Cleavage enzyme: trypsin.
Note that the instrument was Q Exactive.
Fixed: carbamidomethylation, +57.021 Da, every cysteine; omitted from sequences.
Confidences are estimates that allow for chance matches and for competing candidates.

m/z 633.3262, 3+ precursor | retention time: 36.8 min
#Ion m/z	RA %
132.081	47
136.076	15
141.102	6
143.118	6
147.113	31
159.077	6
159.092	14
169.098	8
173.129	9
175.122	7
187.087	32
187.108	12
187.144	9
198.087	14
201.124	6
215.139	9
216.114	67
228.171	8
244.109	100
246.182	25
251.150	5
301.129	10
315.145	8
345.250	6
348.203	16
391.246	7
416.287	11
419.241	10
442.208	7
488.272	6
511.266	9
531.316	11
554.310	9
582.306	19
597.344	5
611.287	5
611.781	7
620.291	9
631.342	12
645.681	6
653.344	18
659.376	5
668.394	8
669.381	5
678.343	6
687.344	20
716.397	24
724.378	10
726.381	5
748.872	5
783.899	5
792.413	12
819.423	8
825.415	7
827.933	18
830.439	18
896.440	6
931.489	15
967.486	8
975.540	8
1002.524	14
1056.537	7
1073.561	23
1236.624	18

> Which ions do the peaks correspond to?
{"147.113": "y(1) +K", "246.182": "y(2) +V", "345.250": "y(3) +V", "173.129": "y(3)++", "416.287": "y(4) +A", "531.316": "y(5) +D", "659.376": "y(6) +Q", "716.397": "y(7) +G", "830.439": "y(8) +N", "931.489": "y(9) +T", "1002.524": "y(10) +A", "1073.561": "y(11) +A", "1236.624": "y(12) +Y", "687.344": "y(13)++ +H", "792.413": "y(15)++ +PL", "827.933": "y(16)++ +A", "244.109": "b(2) +GW", "315.145": "b(3) +A", "896.440": "b(8)", "967.486": "b(9) +A", "228.171": "y(2)-H2O", "1056.537": "y(11)-NH3", "678.343": "y(13)-H2O++", "783.899": "y(15)-NH3++", "819.423": "y(16)-NH3++", "611.781": "b(12)-NH3++", "216.114": "a(2)", "141.102": "internal AP-CO", "169.098": "internal AP", "251.150": "internal LH", "301.129": "internal HY", "348.203": "internal PLH", "419.241": "internal APLH", "511.266": "internal PLHY", "582.306": "internal PLHYA", "653.344": "internal PLHYAA", "136.076": "Y immonium", "159.092": "W immonium"}

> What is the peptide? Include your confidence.
GWAPLHYAATNGQDAVVK (99%)

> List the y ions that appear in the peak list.
y1, y2, y3, y4, y5, y6, y7, y8, y9, y10, y11, y12, y13, y15 and y16.

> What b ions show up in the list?
b2, b3, b8 and b9.

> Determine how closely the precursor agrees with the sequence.
The deviation from the calculated m/z of 633.3234 is +4.5 ppm.

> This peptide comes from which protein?
Ankyrin repeat-containing protein (NCTC10661_00625, A0AAE8T120, Burkholderia cepacia), residues 131 to 148 (not unique: other genes encoding it, 13).